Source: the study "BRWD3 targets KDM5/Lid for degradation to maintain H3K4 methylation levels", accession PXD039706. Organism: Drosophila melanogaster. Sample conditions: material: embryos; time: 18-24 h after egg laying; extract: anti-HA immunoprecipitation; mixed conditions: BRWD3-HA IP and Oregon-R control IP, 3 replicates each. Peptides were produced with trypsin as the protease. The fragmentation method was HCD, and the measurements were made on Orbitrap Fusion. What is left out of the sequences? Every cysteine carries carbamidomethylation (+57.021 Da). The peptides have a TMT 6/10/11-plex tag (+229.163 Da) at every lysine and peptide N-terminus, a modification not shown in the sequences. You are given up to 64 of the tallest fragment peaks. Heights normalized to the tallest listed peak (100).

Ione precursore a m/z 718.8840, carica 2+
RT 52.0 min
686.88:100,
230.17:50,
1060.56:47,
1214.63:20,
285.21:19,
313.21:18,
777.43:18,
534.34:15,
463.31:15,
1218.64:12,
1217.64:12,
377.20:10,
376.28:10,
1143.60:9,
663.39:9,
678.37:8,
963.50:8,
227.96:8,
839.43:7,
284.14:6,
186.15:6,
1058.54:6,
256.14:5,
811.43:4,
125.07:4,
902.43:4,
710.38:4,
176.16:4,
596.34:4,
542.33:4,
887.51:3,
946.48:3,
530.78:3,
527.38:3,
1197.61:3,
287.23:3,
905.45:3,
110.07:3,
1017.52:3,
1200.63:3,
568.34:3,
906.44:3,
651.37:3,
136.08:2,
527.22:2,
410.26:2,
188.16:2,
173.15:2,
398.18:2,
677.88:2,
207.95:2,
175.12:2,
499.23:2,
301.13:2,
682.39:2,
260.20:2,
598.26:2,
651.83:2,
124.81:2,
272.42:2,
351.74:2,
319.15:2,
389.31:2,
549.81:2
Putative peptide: M(+15.99)PWNEASK (almost certain, 99%)
Molecular formula: C58[13C]8H103N13[15N]2O18S | Intensity explained: 59% | Cleavages seen: 7 of 7 | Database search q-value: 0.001
Assignments:
376.28  y1
463.31  y2
534.34  y3
663.39  y4
777.43  y5
963.50  y6
1060.56  y7
530.78  y7^2+
377.20  b1
946.48  y6-NH3
410.26  b2-CH4SO
596.34  b3-CH4SO
710.38  b4-CH4SO
839.43  b5-CH4SO
686.88  prec-CH4SO^2+
398.18  internal-PWN
527.22  internal-PWNE
598.26  internal-PWNEA
230.17  cleaved tag